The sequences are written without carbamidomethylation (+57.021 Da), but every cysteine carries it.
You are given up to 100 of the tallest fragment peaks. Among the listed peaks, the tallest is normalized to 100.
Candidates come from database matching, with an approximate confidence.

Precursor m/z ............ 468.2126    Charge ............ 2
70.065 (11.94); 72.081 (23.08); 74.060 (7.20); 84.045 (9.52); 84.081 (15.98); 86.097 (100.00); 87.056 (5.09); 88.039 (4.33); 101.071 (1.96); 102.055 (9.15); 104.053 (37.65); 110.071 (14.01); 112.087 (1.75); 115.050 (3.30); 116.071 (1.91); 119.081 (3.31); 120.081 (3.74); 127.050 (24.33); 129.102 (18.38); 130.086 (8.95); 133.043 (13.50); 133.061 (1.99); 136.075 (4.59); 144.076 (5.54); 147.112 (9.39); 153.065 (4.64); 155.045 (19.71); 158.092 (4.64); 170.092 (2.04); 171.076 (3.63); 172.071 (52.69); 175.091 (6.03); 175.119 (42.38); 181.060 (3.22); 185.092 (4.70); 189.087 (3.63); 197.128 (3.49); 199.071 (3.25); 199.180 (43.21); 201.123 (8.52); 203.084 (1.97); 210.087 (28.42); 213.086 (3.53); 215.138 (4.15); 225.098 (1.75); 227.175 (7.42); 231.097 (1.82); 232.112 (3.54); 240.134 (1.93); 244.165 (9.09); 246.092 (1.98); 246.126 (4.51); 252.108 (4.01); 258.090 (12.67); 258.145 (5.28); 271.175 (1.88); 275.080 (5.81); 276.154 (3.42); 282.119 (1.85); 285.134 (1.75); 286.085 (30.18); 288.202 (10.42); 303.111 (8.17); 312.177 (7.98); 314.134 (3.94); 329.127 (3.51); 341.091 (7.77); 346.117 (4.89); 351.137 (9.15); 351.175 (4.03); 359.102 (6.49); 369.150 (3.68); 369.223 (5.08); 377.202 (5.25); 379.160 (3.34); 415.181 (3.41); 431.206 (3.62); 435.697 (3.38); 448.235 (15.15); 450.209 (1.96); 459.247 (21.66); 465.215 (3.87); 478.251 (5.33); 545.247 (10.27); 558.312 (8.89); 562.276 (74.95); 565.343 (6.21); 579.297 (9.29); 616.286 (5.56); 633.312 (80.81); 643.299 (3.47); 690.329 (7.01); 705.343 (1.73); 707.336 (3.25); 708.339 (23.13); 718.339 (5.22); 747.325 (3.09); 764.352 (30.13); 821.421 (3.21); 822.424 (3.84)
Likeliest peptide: GNMANCIR
Estimated confidence: 0.99
Mods: only the fixed ones
Chemical formula: C35H62N14O12S2
Theoretical neutral mass: 934.4113 Da
Precursor error: -0.7 ppm
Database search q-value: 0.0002
Protein: ADP/ATP translocase (MEDL_43957, A0A8S3TBB4)
Position in protein: 97-104
Residues the ladder does not order: G1-N2
Marked peaks:
175.119	y1
288.202	y2
448.235	y3
562.276	y4
633.312	y5
764.352	y6
172.071	b2
303.111	b3
158.092	y1-NH3
271.175	y2-NH3
431.206	y3-NH3
545.247	y4-NH3
616.286	y5-NH3
747.325	y6-NH3
155.045	b2-NH3
286.085	b3-NH3
144.076	a2
175.091	int MA-CO
203.084	int MA
246.092	int NM
275.080	int NC
346.117	int ANC
86.097	immonium L/I
87.056	immonium N
104.053	immonium M
112.087	immonium R-NH3
133.043	immonium C(cam)

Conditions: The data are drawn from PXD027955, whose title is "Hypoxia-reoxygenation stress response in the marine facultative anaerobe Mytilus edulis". The sample was taken from Mytilus edulis. Recorded for this sample: material: digestive gland mitochondria; extract: phosphoprotein enrichment; treatment: normoxic control. Peptides were generated by digestion with trypsin. What were the spectra measured on? Q Exactive.